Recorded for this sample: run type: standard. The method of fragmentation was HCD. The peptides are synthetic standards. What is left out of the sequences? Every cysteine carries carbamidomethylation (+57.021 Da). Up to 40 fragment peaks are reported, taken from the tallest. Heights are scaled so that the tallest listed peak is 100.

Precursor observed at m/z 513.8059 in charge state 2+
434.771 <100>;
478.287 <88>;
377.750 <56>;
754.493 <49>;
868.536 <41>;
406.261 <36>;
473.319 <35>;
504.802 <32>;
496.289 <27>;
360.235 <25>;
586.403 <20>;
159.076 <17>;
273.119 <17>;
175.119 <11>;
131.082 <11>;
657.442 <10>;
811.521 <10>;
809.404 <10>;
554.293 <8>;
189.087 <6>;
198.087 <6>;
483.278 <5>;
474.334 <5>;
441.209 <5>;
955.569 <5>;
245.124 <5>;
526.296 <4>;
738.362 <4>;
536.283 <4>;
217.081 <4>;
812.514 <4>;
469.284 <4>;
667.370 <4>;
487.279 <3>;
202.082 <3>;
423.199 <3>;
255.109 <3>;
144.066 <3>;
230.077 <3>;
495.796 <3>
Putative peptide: ASGGPALLGKR [99%]
Chemical formula: C44H79N15O13; Calculated mass: 1025.5982 Da; Precursor mass error: -0.9 ppm; Share of listed intensity explained: 89%; Measured neutral mass: 1025.597 Da; Order taken from the database: G9-K10
Annotation: 131.082: a2 | 159.076: b2 | 175.119: y1 | 198.087: b3-H2O | 202.082: internal-SGG | 245.124: a4 | 255.109: b4-H2O | 273.119: b4 | 360.235: y3 | 377.750: y7²⁺ | 406.261: y8²⁺ | 423.199: b6-H2O | 434.771: y9²⁺ | 441.209: b6 | 469.284: y10-H2O²⁺ | 473.319: y4 | 478.287: y10²⁺ | 504.802: precursor-H2O²⁺ | 526.296: a7 | 536.283: b7-H2O | 554.293: b7 | 586.403: y5 | 657.442: y6 | 667.370: b8 | 754.493: y7 | 811.521: y8 | 868.536: y9 | 955.569: y10